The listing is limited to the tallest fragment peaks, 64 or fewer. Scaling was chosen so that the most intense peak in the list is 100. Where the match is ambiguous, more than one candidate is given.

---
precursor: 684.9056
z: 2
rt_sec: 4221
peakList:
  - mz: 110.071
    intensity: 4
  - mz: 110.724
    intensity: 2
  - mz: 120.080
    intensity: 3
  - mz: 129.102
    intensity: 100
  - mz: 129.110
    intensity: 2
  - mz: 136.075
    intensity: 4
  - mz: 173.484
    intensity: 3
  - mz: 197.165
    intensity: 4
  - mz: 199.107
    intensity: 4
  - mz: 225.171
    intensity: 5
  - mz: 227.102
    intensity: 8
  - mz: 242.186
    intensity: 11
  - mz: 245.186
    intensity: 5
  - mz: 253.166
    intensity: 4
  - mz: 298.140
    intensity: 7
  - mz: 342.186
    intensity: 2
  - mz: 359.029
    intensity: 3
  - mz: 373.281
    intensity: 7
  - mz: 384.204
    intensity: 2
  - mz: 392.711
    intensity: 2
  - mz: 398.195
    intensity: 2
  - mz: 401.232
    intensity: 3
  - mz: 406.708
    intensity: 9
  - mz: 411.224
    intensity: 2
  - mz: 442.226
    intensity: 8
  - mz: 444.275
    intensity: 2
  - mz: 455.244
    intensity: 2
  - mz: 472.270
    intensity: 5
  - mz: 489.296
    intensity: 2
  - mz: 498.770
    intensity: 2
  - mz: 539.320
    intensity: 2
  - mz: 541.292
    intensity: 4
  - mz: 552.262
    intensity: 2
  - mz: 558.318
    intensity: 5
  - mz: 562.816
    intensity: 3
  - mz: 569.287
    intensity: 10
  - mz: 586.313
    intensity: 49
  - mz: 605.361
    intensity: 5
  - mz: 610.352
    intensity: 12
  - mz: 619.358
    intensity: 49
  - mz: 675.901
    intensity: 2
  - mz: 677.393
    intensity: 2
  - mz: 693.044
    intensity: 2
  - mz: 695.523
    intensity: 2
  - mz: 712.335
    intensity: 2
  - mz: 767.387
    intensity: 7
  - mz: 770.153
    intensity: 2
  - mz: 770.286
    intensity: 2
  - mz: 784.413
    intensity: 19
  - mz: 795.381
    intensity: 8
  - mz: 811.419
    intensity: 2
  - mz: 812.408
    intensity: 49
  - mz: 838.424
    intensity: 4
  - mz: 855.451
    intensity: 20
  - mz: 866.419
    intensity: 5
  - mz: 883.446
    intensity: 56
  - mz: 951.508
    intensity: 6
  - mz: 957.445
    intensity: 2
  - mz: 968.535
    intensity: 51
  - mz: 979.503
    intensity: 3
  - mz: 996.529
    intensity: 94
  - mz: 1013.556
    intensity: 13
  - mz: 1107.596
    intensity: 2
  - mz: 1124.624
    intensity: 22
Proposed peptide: RLMANPEALKIL
Conf.: confident, 99%
Other candidates: n/a
Modifications: none | Molecular formula: C61H109N17O16S | Error: +0.6 ppm | Intensity explained: 74% | Bonds covered: 9 of 11 | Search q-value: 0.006 | Organism: Homo sapiens
Identified fragments:
y2 245.186
y3 373.281
b3 401.232
b4 472.270
b5 586.313
b6²⁺ 342.186
b7 812.408
b7²⁺ 406.708
b8 883.446
b8²⁺ 442.226
b9 996.529
b9²⁺ 498.770
b10 1124.624
b10²⁺ 562.816
b11²⁺ 619.358
b2-NH3 253.166
b3-NH3 384.204
b4-NH3 455.244
b5-NH3 569.287
b7-NH3 795.381
b7-NH3²⁺ 398.195
b8-NH3 866.419
b9-NH3 979.503
b10-NH3 1107.596
b11-H2O²⁺ 610.352
a4 444.275
a5 558.318
a7 784.413
a8 855.451
a9 968.535
parent-H2O²⁺ 675.901
int(PE-CO) 199.107
int(PE) 227.102
int(LK) 242.186
int(PEA) 298.140
int(PEAL) 411.224
int(PEALK) 539.320

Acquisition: The sample under study is from Homo sapiens. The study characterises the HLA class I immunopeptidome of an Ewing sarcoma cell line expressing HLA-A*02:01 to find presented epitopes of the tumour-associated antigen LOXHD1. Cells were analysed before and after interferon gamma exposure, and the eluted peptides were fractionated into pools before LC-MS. Sample details: run type: fraction series; strain: SK-N-MC expressing HLA-A*02:01; material: cells; health: Ewing sarcoma; treatment: interferon gamma; dose: 100 IU/mL; time: 24 h; extract: HLA class I peptides (bb7.2 immunoprecipitation); fraction: 7. Proteolytic digestion was not part of the sample preparation. Acquisition details: instrument Orbitrap Fusion, fragmentation HCD.